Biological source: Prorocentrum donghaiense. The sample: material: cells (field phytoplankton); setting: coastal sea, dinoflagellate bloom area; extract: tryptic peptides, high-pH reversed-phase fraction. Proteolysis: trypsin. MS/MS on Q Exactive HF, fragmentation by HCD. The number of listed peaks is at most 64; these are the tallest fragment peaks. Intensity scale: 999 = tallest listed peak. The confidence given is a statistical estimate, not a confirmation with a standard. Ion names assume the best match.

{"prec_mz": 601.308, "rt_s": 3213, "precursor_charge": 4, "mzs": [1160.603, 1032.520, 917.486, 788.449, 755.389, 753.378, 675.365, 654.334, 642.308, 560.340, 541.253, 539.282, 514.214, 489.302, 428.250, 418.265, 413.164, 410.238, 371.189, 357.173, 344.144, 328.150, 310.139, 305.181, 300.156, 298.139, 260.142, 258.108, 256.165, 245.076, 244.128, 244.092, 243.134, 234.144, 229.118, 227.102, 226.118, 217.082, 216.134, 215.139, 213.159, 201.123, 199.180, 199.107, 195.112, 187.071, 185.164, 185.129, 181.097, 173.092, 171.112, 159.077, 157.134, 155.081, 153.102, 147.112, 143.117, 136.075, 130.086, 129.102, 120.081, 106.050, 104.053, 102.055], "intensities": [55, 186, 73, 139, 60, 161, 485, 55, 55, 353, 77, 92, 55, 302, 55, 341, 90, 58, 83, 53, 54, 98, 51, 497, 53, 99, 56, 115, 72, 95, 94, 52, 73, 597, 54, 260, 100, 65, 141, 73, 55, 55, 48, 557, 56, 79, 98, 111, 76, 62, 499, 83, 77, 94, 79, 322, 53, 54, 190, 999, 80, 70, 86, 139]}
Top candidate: unidentified